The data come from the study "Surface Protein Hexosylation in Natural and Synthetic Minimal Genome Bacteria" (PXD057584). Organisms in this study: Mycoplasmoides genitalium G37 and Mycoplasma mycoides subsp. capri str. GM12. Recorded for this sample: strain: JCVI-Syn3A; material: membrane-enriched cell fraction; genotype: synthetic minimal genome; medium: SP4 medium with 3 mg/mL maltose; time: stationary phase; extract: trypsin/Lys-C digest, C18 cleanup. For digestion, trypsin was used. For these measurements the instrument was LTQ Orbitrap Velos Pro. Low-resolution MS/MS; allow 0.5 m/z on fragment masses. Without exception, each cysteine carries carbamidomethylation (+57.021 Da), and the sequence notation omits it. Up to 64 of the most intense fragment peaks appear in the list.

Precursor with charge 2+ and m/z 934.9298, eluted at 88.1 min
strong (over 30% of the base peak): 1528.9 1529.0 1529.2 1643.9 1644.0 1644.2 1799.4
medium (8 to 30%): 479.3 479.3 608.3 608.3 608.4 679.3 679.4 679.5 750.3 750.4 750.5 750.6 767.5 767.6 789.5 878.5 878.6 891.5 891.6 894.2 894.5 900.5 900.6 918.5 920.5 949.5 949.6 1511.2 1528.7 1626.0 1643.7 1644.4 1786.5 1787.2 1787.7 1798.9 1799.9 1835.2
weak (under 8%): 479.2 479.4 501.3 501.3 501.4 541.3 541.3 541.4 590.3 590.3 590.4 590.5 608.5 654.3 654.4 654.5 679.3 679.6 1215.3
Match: M[Oxidation]AELEQAMAQAAEFANK (80%); or MAELEQAM[Oxidation]AQAAEFANK (10%)
Localization is not certain.
Observed mass: 1867.845 Da
Fragment assignments (first sequence): {"479.3": "y4", "590.3": "b5", "608.3": "y5", "679.4": "y6", "750.5": "y7", "789.5": "b7", "878.5": "y8", "920.5": "b8", "949.6": "y9"}